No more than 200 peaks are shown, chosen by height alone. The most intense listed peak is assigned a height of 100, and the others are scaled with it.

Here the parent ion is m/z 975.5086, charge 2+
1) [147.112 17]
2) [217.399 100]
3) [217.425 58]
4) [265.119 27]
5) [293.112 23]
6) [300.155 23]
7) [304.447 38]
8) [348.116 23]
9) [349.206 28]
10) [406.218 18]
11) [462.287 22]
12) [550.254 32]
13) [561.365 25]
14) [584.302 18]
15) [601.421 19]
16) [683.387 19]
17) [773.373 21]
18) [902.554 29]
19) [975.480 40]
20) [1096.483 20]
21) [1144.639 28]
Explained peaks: 147.112 y1, 265.119 a2, 293.112 b2, 300.155 internal-GIE, 349.206 y3, 462.287 y4, 561.365 y5, 902.554 y8, 1144.639 y10
Best match: YEDGIEVNQEIVVITTK
How sure: fairly high, 90%
Modifications: none; Chemical formula: C86H140N20O31; Cleavages seen: 7 of 16; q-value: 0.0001; Protein match: H/ACA ribonucleoprotein complex subunit DKC1 (DKC1, O60832); Protein positions: 323-339; Measured neutral mass: 1949.003 Da

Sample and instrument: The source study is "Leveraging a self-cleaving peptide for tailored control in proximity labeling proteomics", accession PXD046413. The sample derives from Homo sapiens. Sample details: material: cells; extract: streptavidin pull-down of biotinylated proteins. The digesting enzyme was trypsin. MS used: Q Exactive HF. Where isotope peaks gave a fragment's charge, it was converted to its singly charged m/z.